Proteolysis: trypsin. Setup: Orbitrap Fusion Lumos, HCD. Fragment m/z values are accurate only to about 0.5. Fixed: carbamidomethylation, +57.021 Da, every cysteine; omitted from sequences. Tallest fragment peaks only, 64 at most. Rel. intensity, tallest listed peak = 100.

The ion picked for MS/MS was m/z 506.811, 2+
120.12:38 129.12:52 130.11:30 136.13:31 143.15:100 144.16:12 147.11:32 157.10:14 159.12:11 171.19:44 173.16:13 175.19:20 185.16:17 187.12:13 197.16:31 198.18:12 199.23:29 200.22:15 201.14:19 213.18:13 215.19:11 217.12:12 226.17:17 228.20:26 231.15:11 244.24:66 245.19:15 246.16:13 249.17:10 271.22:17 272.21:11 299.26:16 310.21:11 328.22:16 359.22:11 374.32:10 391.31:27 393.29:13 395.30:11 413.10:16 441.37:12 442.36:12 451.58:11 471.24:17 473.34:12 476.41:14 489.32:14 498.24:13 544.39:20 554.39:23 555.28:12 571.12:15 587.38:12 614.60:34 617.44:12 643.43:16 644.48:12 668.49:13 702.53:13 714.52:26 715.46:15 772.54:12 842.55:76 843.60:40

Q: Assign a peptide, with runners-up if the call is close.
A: AVGAAVANLVK (99%)

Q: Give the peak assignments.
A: 129.12: y1-H2O | 143.15: a2 | 147.11: y1 | 171.19: b2 | 228.20: b3 | 271.22: a4 | 299.26: b4 | 359.22: y3 | 393.29: y8++ | 473.34: y4 | 544.39: y5 | 643.43: y6 | 714.52: y7 | 715.46: y7 isotope | 842.55: y9 | 843.60: y9 isotope

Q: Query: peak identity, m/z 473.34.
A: The signal at m/z 473.34 is annotated y4: the last 4 residues (NLVK), charge 1+.

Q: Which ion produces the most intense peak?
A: At m/z 143.15: a2, corresponding to the first 2 residues (AV), charge 1+, minus CO.

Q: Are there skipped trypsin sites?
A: It has none.